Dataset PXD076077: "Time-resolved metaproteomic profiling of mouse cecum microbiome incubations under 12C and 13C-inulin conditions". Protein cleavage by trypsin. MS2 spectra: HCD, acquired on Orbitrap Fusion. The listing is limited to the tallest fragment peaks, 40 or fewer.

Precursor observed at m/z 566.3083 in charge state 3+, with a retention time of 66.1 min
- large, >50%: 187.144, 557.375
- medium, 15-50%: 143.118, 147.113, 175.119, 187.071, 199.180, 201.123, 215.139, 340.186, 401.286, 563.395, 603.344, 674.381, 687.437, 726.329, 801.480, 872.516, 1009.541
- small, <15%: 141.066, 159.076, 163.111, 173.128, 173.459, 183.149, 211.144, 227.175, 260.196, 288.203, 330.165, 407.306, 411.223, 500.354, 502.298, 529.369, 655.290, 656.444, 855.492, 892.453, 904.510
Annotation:
147.11	y1 +K
260.20	y2 +L
187.14	y3^2 +L
529.37	y5 +GV
687.44	y7 +GT
801.48	y8 +N
872.52	y9 +A
187.07	b2 +AD
655.29	b6
726.33	b7 +A
855.49	y9-NH3
159.08	a2
340.19	int EPL
411.22	int PLEA
Suggested sequence: ADEPLEAVANGTGVLLK
Confidence in the match: firm
Molecular formula: C74H125N19O26; Calculated mass: 1695.9043 Da; Precursor error: -0.7 ppm; Bonds covered: 10 of 16; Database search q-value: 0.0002; Residues the ladder does not order: A1-D2, E3-E6, G11-T12, G13-V14